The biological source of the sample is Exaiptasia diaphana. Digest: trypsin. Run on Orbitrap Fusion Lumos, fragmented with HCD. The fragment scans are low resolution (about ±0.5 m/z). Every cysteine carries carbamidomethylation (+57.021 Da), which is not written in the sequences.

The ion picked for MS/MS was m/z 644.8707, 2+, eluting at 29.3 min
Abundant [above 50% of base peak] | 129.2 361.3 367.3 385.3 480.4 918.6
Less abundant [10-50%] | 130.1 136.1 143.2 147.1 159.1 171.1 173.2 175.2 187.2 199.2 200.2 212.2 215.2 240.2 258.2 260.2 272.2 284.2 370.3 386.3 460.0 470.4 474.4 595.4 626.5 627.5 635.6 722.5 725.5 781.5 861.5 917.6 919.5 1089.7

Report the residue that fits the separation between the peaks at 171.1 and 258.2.
They sit 87.1 apart, and that matches serine (S) (residue mass 87.0).

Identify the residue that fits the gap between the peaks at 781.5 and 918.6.
Observed 137.1, residue mass 137.1, matched to histidine (H).

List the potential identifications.
VASLHLDHLGVK (prob. 0.99)

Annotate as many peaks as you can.
y1-H2O 129.2
a2 143.2
y1 147.1
b2 171.1
b3-H2O 240.2
b3 258.2
y8++ 460.0
a5 480.4
y11++ 595.4
precursor-H2O++ 635.6
y7 781.5
y8 918.6
y8 M+1 919.5

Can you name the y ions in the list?
y1, y7, y8 and y11.